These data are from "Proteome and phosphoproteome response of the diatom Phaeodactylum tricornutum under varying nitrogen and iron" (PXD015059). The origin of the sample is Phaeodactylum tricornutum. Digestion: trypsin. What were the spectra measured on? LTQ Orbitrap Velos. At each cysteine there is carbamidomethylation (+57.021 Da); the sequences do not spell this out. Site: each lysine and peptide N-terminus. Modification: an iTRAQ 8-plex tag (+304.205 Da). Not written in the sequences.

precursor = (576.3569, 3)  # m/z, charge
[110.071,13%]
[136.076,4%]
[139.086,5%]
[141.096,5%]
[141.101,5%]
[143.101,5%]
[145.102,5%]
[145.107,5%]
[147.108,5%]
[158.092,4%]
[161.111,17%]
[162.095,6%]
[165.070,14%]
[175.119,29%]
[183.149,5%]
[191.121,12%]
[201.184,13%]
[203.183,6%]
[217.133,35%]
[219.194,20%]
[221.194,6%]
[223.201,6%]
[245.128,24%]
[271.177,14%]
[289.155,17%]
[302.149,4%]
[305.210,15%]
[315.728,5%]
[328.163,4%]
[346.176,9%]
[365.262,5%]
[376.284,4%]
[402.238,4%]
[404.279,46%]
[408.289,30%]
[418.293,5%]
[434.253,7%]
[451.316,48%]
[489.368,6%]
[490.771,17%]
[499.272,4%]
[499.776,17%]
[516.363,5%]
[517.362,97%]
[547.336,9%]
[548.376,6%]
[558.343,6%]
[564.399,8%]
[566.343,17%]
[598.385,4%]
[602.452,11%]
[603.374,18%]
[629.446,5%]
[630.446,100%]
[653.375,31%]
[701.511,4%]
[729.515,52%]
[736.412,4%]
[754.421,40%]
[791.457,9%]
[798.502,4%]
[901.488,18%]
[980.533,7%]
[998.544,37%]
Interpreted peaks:
y(1) 451.316
y(2) 566.343
y(3) 653.375
y(4) 754.421
y(5) 901.488
y(6) 998.544
y(6) 2+ 499.776
b(1) 404.279
b(2) 517.362
b(3) 630.446
b(4) 729.515
y(4)-H2O 736.412
y(6)-H2O 980.533
y(6)-H2O 2+ 490.771
a(1) 376.284
a(2) 489.368
a(3) 602.452
int(PF-CO) 217.133
int(PF) 245.128
int(PFT-H2O) 328.163
int(PFT) 346.176
cleaved tag 305.210
Top candidate: VLIVPFTSDK
Certainty: 99%
Theoretical neutral mass: 1726.0490 Da
Error: -0.1 ppm
Intensity explained: 64%
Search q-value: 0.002
Source protein: ATP synthase subunit gamma, mitochondrial (PHATRDRAFT_18398, B7FTE2)
Location: 93-102
Measured neutral mass: 1726.049 Da